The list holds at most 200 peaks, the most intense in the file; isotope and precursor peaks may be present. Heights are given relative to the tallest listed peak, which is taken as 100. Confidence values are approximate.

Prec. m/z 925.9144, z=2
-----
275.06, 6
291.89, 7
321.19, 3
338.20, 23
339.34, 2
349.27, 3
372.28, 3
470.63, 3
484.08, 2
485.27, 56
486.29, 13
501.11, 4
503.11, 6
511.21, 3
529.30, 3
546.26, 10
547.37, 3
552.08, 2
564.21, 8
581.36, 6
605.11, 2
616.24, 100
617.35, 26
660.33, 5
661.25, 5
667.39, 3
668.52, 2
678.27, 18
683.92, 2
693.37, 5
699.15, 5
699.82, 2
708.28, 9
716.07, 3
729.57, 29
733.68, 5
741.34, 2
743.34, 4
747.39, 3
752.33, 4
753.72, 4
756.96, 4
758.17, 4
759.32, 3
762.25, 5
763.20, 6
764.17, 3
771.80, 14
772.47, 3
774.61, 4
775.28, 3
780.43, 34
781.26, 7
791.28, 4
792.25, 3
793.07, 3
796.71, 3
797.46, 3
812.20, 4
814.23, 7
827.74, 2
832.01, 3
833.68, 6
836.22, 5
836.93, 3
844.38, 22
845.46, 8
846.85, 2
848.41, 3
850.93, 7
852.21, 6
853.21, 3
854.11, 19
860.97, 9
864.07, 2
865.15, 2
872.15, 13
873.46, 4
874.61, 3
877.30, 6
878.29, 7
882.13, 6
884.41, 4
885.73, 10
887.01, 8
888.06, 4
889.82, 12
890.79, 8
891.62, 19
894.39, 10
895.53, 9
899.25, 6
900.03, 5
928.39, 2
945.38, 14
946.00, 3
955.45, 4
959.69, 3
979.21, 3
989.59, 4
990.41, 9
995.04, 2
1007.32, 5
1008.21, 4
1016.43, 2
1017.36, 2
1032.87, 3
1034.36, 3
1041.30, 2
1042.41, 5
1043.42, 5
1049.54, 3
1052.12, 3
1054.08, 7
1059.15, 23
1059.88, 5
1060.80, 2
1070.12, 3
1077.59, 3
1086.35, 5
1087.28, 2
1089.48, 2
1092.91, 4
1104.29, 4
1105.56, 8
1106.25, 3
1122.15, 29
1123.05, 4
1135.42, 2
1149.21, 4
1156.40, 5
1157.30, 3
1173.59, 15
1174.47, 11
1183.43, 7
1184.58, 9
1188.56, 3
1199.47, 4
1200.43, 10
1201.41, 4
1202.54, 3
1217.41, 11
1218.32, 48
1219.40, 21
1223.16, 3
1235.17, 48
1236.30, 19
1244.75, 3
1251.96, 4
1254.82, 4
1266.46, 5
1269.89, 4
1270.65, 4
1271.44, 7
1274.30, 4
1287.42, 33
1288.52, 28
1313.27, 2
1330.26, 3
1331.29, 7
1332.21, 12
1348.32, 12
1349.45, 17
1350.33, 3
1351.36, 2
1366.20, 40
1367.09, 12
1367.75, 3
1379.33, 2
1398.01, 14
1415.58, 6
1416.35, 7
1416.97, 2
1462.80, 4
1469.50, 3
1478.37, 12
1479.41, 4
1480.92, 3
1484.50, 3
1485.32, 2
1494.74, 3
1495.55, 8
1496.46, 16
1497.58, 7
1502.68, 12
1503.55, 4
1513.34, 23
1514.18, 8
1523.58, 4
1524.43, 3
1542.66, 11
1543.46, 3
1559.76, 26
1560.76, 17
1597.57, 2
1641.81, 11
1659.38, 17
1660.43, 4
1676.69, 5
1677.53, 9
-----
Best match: (cam)-SFGSQNNNTDIMFYR
Match confidence: 75%
Alternatives: something unlisted, probability 25%
Measured neutral mass: 1849.814 Da
Fragment assignments: 338.20 is y2, 485.27 is y3, 486.29 is y3 iso1, 546.26 is b5-H2O, 547.37 is b5-H2O iso1, 564.21 is b5, 616.24 is y4, 617.35 is y4 iso1, 661.25 is b6-NH3, 678.27 is b6, 708.28 is y11(2+), 729.57 is y5, 775.28 is b7-NH3, 780.43 is y13(2+), 844.38 is y6, 845.46 is y6 iso1, 854.11 is y14(2+), 945.38 is y7, 990.41 is b9-NH3, 1007.32 is b9, 1008.21 is b9 iso1, 1173.59 is y9, 1174.47 is y9 iso1, 1217.41 is b11-H2O, 1218.32 is b11-NH3, 1219.40 is b11-NH3 iso1, 1287.42 is y10, 1288.52 is y10 iso1, 1349.45 is b12-NH3, 1350.33 is b12-NH3 iso1, 1415.58 is y11, 1495.55 is b13-H2O, 1496.46 is b13-NH3, 1497.58 is b13-NH3 iso1, 1502.68 is y12, 1503.55 is y12 iso1, 1542.66 is y13-NH3, 1559.76 is y13, 1560.76 is y13 iso1, 1676.69 is b14

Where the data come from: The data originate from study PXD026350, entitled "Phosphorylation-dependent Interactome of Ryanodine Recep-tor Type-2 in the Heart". Source species: Mus musculus. Recorded for this sample: material: heart ventricle lysate. Digestion: trypsin. Tandem mass spectra were obtained on LTQ Orbitrap Discovery by means of CID fragmentation. Fragment masses are of low resolution, good to about 0.5 m/z.